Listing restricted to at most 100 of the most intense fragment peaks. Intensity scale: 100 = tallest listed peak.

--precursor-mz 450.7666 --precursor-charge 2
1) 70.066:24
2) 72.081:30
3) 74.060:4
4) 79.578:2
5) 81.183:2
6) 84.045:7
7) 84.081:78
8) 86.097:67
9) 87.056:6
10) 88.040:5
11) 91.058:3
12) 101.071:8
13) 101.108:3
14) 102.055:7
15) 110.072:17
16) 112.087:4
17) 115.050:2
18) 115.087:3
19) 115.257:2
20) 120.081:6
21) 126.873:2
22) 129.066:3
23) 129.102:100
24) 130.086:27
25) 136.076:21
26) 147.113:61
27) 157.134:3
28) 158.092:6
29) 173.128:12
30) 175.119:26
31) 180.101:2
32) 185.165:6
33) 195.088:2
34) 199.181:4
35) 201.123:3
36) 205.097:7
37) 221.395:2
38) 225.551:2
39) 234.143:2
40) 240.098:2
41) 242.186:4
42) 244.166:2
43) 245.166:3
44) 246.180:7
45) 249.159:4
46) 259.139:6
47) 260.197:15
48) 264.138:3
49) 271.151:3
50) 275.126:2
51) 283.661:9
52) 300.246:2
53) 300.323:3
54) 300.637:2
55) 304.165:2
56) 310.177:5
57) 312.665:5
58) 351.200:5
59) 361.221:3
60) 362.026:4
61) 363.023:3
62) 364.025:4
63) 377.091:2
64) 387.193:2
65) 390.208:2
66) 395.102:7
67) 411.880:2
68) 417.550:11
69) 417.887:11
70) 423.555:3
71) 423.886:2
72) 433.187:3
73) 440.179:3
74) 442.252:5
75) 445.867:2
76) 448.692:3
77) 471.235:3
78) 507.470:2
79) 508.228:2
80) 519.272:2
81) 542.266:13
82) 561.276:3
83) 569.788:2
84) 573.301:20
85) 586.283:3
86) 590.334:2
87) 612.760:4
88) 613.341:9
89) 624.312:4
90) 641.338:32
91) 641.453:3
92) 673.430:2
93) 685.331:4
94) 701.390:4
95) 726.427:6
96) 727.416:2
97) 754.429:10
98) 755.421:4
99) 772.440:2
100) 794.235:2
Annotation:
- 147.11: y1
- 260.20: y2
- 271.15: b2
- 471.24: b4
- 542.27: b5
- 641.34: b6
- 754.43: b7
- 129.10: y1-H2O
- 130.09: y1-NH3
- 242.19: y2-H2O
- 624.31: b6-NH3
- 87.06: a1
- 613.34: a6
- 726.43: a7
- 442.25: precursor-NH3²⁺
- 72.08: immonium V
- 84.05: immonium E-H2O
- 84.08: immonium K-NH3
- 86.10: immonium L/I
- 101.11: immonium K
- 102.06: immonium E
- 112.09: immonium R-NH3
Call: NRAEAVLK
P(correct): 0.95
Modifications: none
Calculated mass: 899.5189 Da
Matched intensity: 57%
Cleavages seen: 5 of 7
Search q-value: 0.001
Protein: Ubiquitin-like modifier-activating enzyme 6 (UBA6, A0AVT1)
Position in protein: 117-124
Neutral mass: 899.519 Da

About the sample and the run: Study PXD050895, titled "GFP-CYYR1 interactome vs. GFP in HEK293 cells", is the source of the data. The sample under study is from Homo sapiens. Sample conditions: strain: HEK293; material: cell lysate; extract: GFP-Trap affinity pull-down. Proteins were cut into peptides with trypsin. Precursors were fragmented using HCD; instrument: Q Exactive HF-X.